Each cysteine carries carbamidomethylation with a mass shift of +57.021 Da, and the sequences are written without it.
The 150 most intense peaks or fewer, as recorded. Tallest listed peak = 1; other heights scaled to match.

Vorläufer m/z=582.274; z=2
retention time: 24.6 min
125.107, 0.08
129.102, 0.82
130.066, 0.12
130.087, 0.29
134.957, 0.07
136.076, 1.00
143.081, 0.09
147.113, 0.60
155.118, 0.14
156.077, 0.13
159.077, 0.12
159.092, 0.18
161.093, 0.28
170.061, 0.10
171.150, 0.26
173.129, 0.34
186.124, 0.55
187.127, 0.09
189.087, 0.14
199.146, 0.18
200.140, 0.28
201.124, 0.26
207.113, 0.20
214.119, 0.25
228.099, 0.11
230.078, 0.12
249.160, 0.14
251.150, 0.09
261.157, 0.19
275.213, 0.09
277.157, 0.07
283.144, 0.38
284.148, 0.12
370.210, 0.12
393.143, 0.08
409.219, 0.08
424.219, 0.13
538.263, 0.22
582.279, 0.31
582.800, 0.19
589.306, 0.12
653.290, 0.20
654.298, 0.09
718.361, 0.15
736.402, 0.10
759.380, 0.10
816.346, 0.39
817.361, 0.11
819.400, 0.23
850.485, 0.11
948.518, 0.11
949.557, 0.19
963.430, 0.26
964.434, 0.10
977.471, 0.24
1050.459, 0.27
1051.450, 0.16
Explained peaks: y1 (147.113), y2 (261.157), y3 (424.219), y4 (538.263), y5 (653.290), y6 (816.346), y7 (963.430), y8 (1050.459), b2 (201.124), y1-H2O (129.102), y1-NH3 (130.087), a2 (173.129), int. YDN (393.143), immonium Y (136.076), y5 isotope (654.298), y7 isotope (964.434)
Putative peptide: LSFYDNYNK
Certainty: very strong
Mods: none | Chemical formula: C54H74N12O17 | Calculated monoisotopic mass: 1162.5295 Da | Matched intensity: 44% | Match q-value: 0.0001 | Observed mass: 1162.533 Da

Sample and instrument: Sample details: organism: Plasmodium falciparum; strain: NF54; extract: streptavidin pull-down of biotinylated proteins; method: nanoLC-MS/MS Orbitrap Exploris 480 DDA positive mode. Digest: trypsin. Fragmentation was carried out by HCD.